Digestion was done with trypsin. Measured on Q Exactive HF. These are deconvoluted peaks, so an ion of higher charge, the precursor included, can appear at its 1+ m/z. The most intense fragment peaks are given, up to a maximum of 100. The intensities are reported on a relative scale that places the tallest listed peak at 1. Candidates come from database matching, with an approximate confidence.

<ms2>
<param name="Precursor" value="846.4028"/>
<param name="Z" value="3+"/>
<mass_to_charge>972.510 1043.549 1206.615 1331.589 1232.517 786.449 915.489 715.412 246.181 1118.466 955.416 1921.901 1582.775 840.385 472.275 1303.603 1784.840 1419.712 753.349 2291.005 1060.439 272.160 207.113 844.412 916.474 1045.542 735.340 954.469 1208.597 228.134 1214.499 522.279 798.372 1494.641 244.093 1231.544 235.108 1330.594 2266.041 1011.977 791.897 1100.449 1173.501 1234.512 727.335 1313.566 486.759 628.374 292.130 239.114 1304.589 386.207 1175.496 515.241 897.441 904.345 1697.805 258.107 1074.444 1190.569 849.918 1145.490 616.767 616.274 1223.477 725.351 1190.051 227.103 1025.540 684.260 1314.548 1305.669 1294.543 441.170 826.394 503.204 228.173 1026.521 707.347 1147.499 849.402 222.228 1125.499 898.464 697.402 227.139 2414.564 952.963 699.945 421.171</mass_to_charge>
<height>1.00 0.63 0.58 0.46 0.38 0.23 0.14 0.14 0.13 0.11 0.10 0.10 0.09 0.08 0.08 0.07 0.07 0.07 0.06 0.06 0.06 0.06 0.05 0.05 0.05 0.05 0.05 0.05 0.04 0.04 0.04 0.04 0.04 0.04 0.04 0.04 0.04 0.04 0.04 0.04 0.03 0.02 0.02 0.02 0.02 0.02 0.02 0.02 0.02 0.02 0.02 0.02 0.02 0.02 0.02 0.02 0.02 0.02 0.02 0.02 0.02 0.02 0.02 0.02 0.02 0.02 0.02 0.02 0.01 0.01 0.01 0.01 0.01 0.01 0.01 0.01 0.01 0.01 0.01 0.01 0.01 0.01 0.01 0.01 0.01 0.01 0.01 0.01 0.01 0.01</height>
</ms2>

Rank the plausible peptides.
SAINETHSN[+0.9840]YGGVYAGEASRPEVK (prob. 0.99)

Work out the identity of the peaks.
246.18 y2; 472.28 y4; 628.37 y5; 715.41 y6; 786.45 y7; 915.49 y8; 972.51 y9; 486.76 y9++; 1043.55 y10; 522.28 y10++; 1206.62 y11; 1305.67 y12; 1419.71 y14; 1582.78 y15; 791.90 y15++; 1697.81 y16; 849.40 y16++; 1784.84 y17; 1921.90 y18; 1011.98 y19++; 2266.04 y21; 1190.05 y22++; 272.16 b3; 386.21 b4; 515.24 b5; 753.35 b7; 840.39 b8; 955.42 b9; 1118.47 b10; 1175.50 b11; 1232.52 b12; 616.77 b12++; 1331.59 b13; 1494.64 b14; 697.40 y6-H2O; 898.46 y8-NH3; 1025.54 y10-H2O; 1026.52 y10-NH3; 735.34 b7-H2O; 1100.45 b10-H2O; 1214.50 b12-H2O; 1313.57 b13-H2O; 1314.55 b13-NH3; 1147.50 a11; 207.11 YA-CO internal; 227.10 PE internal; 228.13 IN internal; 235.11 YA internal; 239.11 TH internal; 244.09 NE internal; 258.11 AGE internal; 292.13 YAG internal; 421.17 YAGE internal; 441.17 THSN[+0.9840] internal